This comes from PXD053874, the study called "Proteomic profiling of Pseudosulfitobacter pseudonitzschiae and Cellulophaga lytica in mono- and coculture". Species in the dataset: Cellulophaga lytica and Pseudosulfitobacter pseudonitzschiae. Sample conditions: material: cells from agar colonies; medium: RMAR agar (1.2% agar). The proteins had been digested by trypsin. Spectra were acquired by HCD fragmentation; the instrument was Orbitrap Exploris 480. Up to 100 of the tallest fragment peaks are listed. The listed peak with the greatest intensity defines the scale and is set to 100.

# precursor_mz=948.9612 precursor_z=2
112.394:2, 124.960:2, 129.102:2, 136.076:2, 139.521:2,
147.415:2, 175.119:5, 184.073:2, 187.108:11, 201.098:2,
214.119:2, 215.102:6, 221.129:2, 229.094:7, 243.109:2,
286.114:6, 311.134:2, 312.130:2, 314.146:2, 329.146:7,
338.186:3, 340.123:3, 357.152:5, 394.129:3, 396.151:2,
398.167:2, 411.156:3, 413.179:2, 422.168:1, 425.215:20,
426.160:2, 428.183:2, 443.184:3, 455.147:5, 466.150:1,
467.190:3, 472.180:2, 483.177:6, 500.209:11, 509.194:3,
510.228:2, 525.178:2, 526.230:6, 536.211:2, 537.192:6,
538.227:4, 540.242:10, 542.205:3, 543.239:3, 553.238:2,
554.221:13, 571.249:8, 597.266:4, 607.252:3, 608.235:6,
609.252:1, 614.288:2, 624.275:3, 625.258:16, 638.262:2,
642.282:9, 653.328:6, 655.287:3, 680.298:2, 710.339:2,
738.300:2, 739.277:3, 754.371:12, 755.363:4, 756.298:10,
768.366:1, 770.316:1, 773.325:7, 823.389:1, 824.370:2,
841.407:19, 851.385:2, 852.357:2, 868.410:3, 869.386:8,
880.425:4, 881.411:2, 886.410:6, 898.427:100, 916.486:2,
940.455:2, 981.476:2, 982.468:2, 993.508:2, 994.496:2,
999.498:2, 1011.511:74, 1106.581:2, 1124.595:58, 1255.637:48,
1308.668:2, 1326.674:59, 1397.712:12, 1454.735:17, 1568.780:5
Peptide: DVNNGAAMLLGSTLDSYR
Confidence in the match: firm
Modifications: none | Chemical formula: C79H129N23O29S | Theoretical neutral mass: 1895.9047 Da | Explained intensity: 82% | Bond coverage: 16 of 17 | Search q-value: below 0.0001 | Source protein: Cystathionine gamma-lyase (Celly_3025, F0RCW0) | Protein positions: 229-246 | Protein's organism: Cellulophaga lytica
Peak labels: 136.08 is imm(Y), 175.12 is y1, 187.11 is a2, 201.10 is int NN-28, 214.12 is int VN, 215.10 is b2, 229.09 is int NN, 243.11 is int NGA, 286.11 is int NNG, 311.13 is b3-18, 314.15 is int NGAA, 329.15 is b3, 338.19 is y2, 357.15 is int NNGA, 425.22 is y3, 426.16 is b4-17, 443.18 is b4, 500.21 is b5, 540.24 is y4, 553.24 is b6-18, 554.22 is b6-17, 571.25 is b6, 614.29 is a7, 624.28 is b7-18, 625.26 is b7-17, 642.28 is b7, 653.33 is y5, 754.37 is y6, 756.30 is b8-17, 773.33 is b8, 823.39 is y7-18, 841.41 is y7, 869.39 is b9-17, 880.43 is y8-18, 886.41 is b9, 898.43 is y8, 940.46 is parent-17^2, 981.48 is b10-18, 982.47 is b10-17, 993.51 is y9-18, 999.50 is b10, 1011.51 is y9, 1106.58 is y10-18, 1124.60 is y10, 1255.64 is y11, 1308.67 is y12-18, 1326.67 is y12, 1397.71 is y13, 1454.74 is y14, 1568.78 is y15